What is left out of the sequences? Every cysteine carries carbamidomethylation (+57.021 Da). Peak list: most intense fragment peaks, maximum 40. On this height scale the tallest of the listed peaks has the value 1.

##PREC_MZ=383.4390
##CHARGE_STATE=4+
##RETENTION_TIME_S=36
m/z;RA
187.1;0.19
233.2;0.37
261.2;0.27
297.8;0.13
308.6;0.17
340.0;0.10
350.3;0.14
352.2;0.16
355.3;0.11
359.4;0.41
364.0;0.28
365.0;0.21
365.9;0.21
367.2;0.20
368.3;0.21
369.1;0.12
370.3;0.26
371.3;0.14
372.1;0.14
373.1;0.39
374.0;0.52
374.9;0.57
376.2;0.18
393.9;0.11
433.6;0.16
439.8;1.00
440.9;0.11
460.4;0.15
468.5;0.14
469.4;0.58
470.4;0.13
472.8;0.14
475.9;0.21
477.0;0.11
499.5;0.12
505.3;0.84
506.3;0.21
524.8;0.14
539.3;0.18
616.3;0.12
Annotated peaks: 616.3: y(5); 359.4: y(6) 2+; 469.4: y(8) 2+; 439.8: y(11) 3+; 352.2: b(3); 233.2: b(4) 2+; 297.8: b(5) 2+; 187.1: a(2)
Top hit: DVHIEGYTPEDKK (99%)
Modified residues: none
Molecular formula: C67H103N17O24
Bond coverage: 6 of 12
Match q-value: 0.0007
Neutral mass: 1529.727 Da
Residues whose order the peaks leave open: D1-V2, G6-Y7, P9-K13

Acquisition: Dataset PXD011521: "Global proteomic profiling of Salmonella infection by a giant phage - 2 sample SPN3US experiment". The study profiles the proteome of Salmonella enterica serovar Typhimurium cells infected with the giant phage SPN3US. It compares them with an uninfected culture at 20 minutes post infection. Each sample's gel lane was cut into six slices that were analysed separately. Protease used: trypsin. The instrument was LTQ Orbitrap Velos. Fragment masses are of low resolution, good to about 0.5 m/z.